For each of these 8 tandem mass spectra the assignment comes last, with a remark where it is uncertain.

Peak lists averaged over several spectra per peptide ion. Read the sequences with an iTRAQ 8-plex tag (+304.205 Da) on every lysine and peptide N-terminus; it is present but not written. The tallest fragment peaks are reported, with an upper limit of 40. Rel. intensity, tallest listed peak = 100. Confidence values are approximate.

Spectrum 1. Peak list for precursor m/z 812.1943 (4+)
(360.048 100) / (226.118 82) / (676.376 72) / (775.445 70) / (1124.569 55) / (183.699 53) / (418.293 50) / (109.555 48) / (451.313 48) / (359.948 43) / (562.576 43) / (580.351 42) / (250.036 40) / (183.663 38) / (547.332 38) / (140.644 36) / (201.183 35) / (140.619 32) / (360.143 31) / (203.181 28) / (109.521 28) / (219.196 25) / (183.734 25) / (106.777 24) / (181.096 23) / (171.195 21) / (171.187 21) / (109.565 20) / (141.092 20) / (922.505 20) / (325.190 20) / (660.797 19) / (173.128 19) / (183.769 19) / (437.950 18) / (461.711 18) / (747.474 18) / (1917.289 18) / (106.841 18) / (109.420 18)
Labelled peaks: 418.293 (b1), 451.313 (y1), 547.332 (b2), 580.351 (y2), 676.376 (b3), 775.445 (b4), 922.505 (b5), 1124.569 (b7)
Top hit: LEQ(deam)VFSDPQVLNFFANPTITVEK - probable, 90%
Modifications: deamidation on Q3
Protein's organism: Arabidopsis thaliana
Residues whose order the peaks leave open: S6-D7, P8-V21

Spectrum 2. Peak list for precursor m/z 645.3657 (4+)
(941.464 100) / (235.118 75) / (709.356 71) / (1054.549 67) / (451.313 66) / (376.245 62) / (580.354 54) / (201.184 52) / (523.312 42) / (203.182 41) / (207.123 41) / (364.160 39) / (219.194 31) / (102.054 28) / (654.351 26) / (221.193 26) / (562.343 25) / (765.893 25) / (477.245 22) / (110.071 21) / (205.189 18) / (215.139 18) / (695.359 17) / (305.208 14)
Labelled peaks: 102.054 (imm(E)), 110.071 (imm(H)), 207.123 (internal PH-CO), 235.118 (internal PH), 305.208 (whole tag), 364.160 (internal PHE), 376.245 (b1), 451.313 (y1), 477.245 (internal LPHE), 523.312 (b2), 562.343 (y2-H2O), 580.354 (y2), 654.351 (b3), 709.356 (b10++), 765.893 (b11++), 941.464 (b6), 1054.549 (b7)
Top hit: AFMTADLPHELIELLEK - secure, 99%
Modifications: only the fixed ones
Residues whose order the peaks leave open: T4-D6, P8-E10, I12-L15

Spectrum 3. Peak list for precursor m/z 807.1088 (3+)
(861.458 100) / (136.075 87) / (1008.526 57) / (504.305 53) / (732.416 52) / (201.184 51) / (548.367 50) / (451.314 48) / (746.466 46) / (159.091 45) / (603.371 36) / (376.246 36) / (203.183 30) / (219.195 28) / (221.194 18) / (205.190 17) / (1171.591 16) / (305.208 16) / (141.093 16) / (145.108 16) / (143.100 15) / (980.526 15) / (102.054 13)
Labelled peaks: 102.054 (imm(E)), 136.075 (imm(Y)), 159.091 (imm(W)), 305.208 (whole tag), 376.246 (b1), 451.314 (y1), 504.305 (b2), 548.367 (y2), 603.371 (b3), 732.416 (b4), 861.458 (b5), 980.526 (a6), 1008.526 (b6), 1171.591 (b7)
Top hit: AQVEEFYVITWNSPK - secure, 99%
Modifications: only the fixed ones
Residues whose order the peaks leave open: V8-S13

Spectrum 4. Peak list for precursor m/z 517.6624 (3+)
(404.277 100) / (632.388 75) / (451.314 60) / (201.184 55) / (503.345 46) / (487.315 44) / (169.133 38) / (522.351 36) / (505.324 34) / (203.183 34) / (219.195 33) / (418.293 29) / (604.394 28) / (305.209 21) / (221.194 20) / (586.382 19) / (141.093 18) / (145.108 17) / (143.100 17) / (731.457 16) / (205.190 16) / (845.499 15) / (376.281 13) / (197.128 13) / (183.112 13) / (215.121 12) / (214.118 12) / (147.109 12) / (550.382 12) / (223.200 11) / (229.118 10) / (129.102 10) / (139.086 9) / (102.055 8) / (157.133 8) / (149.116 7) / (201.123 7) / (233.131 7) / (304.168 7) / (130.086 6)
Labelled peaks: 102.055 (imm(E)), 201.123 (internal VE-CO), 214.118 (internal VN), 229.118 (internal VE), 305.209 (whole tag), 376.281 (a1), 404.277 (b1), 451.314 (y1), 503.345 (b2), 505.324 (y2-NH3), 522.351 (y2), 604.394 (a3), 632.388 (b3), 731.457 (b4), 845.499 (b5)
Top hit: VVEVNALAK - secure, 99%
Modifications: only the fixed ones
Residues whose order the peaks leave open: A6-L7

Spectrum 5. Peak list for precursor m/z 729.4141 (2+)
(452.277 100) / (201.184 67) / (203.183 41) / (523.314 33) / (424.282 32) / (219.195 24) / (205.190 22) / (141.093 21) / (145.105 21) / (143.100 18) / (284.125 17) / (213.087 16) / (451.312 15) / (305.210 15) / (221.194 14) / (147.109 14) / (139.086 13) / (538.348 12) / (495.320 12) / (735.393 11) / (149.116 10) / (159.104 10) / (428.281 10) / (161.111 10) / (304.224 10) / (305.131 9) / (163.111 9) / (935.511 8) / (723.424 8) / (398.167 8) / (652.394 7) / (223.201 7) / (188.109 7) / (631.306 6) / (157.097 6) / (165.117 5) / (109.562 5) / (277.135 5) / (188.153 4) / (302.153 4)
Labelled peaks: 284.125 (internal APD), 305.210 (whole tag), 398.167 (internal PDAN), 424.282 (a1), 451.312 (y1), 452.277 (b1), 495.320 (a2), 523.314 (b2), 538.348 (y2), 652.394 (y3), 723.424 (y4), 735.393 (b4), 935.511 (y6)
Top hit: FAPDANSK - secure, 99%
Modifications: only the fixed ones
Residues whose order the peaks leave open: P3-D4

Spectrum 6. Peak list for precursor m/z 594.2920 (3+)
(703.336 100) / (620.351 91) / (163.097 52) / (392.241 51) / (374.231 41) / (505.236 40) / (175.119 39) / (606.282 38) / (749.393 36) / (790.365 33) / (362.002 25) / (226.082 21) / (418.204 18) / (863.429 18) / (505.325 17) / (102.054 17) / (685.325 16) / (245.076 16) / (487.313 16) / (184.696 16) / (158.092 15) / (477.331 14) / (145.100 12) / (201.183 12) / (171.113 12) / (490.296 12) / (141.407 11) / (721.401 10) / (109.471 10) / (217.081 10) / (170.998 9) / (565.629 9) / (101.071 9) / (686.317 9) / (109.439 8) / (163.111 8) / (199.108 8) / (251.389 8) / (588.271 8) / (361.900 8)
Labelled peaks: 101.071 (imm(Q)), 102.054 (imm(E)), 158.092 (y1-NH3), 171.113 (internal PT-CO), 175.119 (y1), 199.108 (internal PT), 217.081 (internal DE-CO), 245.076 (internal DE), 392.241 (b1), 418.204 (y4), 477.331 (a2), 487.313 (b2-H2O), 505.236 (y5), 505.325 (b2), 606.282 (y6), 620.351 (b3), 685.325 (y7-H2O), 686.317 (y7-NH3), 703.336 (y7), 721.401 (a4), 749.393 (b4), 790.365 (y8), 863.429 (b5)
Top hit: SLDENQSPTSGGER - secure, 99%
Modifications: only the fixed ones
Residues whose order the peaks leave open: G11-E13

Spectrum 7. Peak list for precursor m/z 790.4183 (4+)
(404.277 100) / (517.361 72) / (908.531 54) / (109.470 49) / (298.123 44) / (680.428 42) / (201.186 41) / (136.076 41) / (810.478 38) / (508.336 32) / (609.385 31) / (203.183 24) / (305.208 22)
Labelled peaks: 136.076 (imm(Y)), 305.208 (whole tag), 404.277 (b1), 508.336 (y2), 517.361 (b2), 609.385 (y3), 680.428 (b3), 908.531 (b5)
Top hit: VLYEVFPMSFLMEQAGGQAFTGK - probable, 90%
Modifications: only the fixed ones
Protein's organism: Arabidopsis thaliana
Residues whose order the peaks leave open: E4-V5, F6-F20, G22-K23

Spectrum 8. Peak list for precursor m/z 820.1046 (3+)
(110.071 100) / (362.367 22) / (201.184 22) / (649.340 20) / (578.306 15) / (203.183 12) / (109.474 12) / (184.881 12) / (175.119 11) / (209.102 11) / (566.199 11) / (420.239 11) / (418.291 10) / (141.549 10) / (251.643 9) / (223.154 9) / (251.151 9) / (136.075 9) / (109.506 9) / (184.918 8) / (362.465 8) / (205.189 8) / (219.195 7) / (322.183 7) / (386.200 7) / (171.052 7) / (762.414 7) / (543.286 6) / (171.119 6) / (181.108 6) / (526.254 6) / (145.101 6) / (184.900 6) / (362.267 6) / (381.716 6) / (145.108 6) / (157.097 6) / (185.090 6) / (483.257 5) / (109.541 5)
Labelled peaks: 110.071 (imm(H)), 175.119 (y1), 322.183 (internal LAH), 526.254 (y5-NH3), 543.286 (y5), 578.306 (b3), 649.340 (b4), 762.414 (b5)
Top hit: GTDALAAALAHLSGFSQPPSSR - uncertain, 60%

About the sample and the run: In terms of species, the sample is from Arabidopsis thaliana. Fragmentation method: HCD.